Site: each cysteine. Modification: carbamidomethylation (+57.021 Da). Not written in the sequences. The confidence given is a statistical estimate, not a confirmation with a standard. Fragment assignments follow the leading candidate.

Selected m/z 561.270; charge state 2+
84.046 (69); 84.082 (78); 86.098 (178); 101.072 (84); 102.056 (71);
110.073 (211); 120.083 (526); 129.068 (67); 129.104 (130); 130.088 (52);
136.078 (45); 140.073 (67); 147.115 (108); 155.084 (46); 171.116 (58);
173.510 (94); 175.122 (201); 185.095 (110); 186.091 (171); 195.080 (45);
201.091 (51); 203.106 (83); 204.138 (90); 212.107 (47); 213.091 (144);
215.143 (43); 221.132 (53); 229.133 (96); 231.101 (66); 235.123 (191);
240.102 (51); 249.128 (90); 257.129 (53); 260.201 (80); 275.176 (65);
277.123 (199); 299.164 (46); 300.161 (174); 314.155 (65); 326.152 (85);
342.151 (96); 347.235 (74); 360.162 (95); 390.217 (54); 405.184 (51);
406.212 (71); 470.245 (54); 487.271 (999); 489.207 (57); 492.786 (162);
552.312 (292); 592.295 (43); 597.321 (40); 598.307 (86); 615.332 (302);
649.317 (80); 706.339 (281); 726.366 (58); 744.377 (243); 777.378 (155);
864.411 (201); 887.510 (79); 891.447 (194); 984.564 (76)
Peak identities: 175.122 -> y1 +R | 390.217 -> y3 +SQ | 487.271 -> y4 +P | 615.332 -> y5 +Q | 744.377 -> y6 +E | 891.447 -> y7 +F | 231.101 -> b2 +ET | 470.245 -> y4-NH3 | 597.321 -> y5-H2O | 598.307 -> y5-NH3 | 299.164 -> y5-H2O++ | 726.366 -> y6-H2O | 213.091 -> b2-H2O | 360.162 -> b3-H2O | 489.207 -> b4-H2O | 102.056 -> a1 | 203.106 -> a2 | 185.095 -> internal PS | 221.132 -> internal TF-CO | 249.128 -> internal TF | 277.123 -> internal FE | 405.184 -> internal FEQ | 84.046 -> imm E-H2O | 101.072 -> imm Q | 120.083 -> imm F
Putative peptide: ETFEQPSQR 99%
Mods: none
Molecular formula: C47H72N14O18
Theoretical neutral mass: 1120.5149 Da
Bonds covered: 6 of 8
Order not shown by the fragments: E1-T2, S7-Q8

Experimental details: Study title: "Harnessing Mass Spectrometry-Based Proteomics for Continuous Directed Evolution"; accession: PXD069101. The sample analysed here came from Saccharomyces cerevisiae. Sample details: method: nano C18 LC, Orbitrap Fusion DDA, label-free. Proteolysis: trypsin. Fragmentation mode: HCD.